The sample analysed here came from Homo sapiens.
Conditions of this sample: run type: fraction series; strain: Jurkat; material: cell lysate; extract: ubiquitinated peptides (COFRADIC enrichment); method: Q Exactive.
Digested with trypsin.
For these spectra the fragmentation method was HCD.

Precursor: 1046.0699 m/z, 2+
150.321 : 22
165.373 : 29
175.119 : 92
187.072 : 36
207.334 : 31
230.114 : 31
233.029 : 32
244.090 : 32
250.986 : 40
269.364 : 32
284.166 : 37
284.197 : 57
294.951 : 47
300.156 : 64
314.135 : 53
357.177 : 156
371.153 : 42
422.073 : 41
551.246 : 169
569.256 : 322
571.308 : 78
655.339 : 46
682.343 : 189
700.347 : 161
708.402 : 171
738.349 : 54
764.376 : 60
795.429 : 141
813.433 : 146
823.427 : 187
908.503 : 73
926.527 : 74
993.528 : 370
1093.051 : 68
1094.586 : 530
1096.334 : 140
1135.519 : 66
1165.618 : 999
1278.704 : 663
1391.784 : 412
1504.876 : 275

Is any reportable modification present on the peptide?
Yes, list acetylation on the N-terminus.

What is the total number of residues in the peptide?
19 residues.

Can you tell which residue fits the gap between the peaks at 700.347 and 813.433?
A gap of 113.086 fits leucine or isoleucine (L/I), residue mass 113.084.

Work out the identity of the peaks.
y1	175.119
y6	708.402
y7	823.427
y9	993.528
y10	1094.586
y11	1165.618
y12	1278.704
y13	1391.784
y14	1504.876
b6	700.347
b7	813.433
b8	926.527
b5-H2O	569.256
b6-H2O	682.343
b7-H2O	795.429
b8-H2O	908.503
int. GE	187.072
int. ATG	230.114

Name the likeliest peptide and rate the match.
(ac)-ETGEKLLLATGLDGSYLLR
Est. probability: 99%

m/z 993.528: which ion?
For m/z 993.528, the assignment is y9: the last 9 residues (GLDGSYLLR), charge 1+.